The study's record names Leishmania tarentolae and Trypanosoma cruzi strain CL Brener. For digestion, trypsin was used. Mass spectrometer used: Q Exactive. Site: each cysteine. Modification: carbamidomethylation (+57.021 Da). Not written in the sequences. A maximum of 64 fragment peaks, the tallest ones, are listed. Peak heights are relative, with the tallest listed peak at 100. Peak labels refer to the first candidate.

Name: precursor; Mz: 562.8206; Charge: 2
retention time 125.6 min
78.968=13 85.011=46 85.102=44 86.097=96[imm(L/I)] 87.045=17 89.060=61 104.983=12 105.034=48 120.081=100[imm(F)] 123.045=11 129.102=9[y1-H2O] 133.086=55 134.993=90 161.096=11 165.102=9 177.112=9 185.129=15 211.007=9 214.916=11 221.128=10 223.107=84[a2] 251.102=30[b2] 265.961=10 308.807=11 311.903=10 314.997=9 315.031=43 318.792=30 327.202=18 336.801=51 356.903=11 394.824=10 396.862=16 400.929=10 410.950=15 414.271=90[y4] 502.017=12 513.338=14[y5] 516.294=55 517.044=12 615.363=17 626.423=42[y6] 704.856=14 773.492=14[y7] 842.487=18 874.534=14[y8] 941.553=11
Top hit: SYTFLVPGLK, probability 0.99
Modifications: none
Molecular formula: C55H85N11O14
Monoisotopic mass: 1123.6277 Da
Precursor mass error: -1.0 ppm
Matched intensity: 37%
Cleavages seen: 5 of 9
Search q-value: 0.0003
Measured neutral mass: 1123.627 Da